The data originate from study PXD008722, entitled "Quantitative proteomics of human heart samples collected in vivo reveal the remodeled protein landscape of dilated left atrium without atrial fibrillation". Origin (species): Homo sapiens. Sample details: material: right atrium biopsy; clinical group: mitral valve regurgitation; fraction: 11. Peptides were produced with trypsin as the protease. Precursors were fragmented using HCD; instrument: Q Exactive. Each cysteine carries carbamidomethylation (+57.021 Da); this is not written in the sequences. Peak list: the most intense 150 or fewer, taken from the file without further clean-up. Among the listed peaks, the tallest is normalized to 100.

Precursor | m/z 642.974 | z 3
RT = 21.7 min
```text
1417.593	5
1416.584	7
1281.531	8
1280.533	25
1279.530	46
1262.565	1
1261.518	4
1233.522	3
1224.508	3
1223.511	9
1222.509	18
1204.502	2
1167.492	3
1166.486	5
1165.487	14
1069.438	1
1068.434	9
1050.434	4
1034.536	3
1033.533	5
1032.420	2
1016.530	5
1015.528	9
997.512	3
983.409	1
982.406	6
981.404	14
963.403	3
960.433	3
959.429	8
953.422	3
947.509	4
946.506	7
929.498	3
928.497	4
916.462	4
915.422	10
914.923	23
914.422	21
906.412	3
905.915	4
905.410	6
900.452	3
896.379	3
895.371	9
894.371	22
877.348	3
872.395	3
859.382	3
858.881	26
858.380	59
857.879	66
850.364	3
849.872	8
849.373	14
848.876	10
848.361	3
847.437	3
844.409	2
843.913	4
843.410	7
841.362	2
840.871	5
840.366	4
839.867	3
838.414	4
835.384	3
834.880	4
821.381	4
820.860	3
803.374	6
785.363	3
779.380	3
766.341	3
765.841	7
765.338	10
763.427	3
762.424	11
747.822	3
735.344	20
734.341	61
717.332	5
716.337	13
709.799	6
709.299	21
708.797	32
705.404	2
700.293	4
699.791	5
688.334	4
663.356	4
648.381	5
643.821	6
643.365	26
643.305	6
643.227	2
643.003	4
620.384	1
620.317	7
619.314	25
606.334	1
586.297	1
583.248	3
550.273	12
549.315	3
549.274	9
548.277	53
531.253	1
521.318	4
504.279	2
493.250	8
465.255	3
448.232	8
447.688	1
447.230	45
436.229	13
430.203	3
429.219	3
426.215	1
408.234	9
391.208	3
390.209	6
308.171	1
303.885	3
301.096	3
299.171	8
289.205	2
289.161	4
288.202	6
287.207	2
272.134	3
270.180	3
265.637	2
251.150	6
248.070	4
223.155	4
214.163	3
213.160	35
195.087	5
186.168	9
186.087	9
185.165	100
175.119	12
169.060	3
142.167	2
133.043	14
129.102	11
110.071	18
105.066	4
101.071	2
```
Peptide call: VLGQLHGGPSSCS(fo)ATGTNR
Chance of being right: 90%
Alternatives: none
Chemical formula: C77H127N27O29S
Theoretical neutral mass: 1925.9014 Da
Matched intensity: 82%
Protein's organism: Achromobacter lyticus
Precursor neutral mass: 1925.900 Da
Order not shown by the fragments: none
Labelled peaks: 101.071: Imm-Q | 110.071: Imm-H | 133.043: Imm-C(cam) | 175.119: y1 | 185.165: a2 | 186.087: int GQ | 186.168: a2 iso1 | 195.087: int HG | 213.160: b2 | 214.163: b2 iso1 | 223.155: int LH-CO | 248.070: int SC | 251.150: int LH | 265.637: y5-H2O 2+ | 270.180: b3 | 272.134: y2-NH3 | 289.161: y2 | 299.171: int LGQ | 308.171: int LHG | 390.209: y3 | 429.219: y4-H2O | 430.203: y4-NH3 | 436.229: int GQLH | 447.230: y4 | 447.688: y8 2+ | 448.232: y4 iso1 | 531.253: y5-NH3 | 548.277: y5 | 583.248: y11 2+ | 619.314: y6 | 620.317: y6 iso1 | 620.384: a6 | 648.381: b6 | 699.791: y14-H2O 2+ | 700.293: y14-H2O 2+ iso1 | 705.404: b7 | 708.797: y14 2+ | 709.299: y14 2+ iso1 | 709.799: y14 2+ iso2 | 716.337: y7-H2O | 734.341: y7 | 735.344: y7 iso1 | 762.424: b8 | 763.427: b8 iso1 | 765.338: y15 2+ | 765.841: y15 2+ iso1 | 766.341: y15 2+ iso2 | 820.860: y16-NH3 2+ | 848.876: y17-H2O 2+ | 849.373: y17-NH3 2+ | 849.872: y17-NH3 2+ iso1 | 857.879: y17 2+ | 858.380: y17 2+ iso1 | 858.881: y17 2+ iso2 | 859.382: y17 2+ iso3 | 877.348: y8-NH3 | 894.371: y8 | 895.371: y8 iso1 | 896.379: y8 iso2 | 905.410: y18-H2O 2+ | 905.915: y18-H2O 2+ iso1 | 906.412: y18-H2O 2+ iso2 | 914.422: y18 2+ | 914.923: y18 2+ iso1 | 915.422: y18 2+ iso2 | 928.497: b10-H2O | 929.498: b10-H2O iso1 | 946.506: b10 | 947.509: b10 iso1 | 981.404: y9 | 982.406: y9 iso1 | 983.409: y9 iso2 | 1015.528: b11-H2O | 1016.530: b11-H2O iso1 | 1033.533: b11 | 1034.536: b11 iso1 | 1050.434: y10-H2O | 1068.434: y10 | 1069.438: y10 iso1 | 1165.487: y11 | 1166.486: y11 iso1 | 1167.492: y11 iso2 | 1204.502: y12-H2O | 1222.509: y12 | 1223.511: y12 iso1 | 1224.508: y12 iso2 | 1261.518: y13-H2O | 1279.530: y13 | 1280.533: y13 iso1 | 1281.531: y13 iso2 | 1416.584: y14 | 1417.593: y14 iso1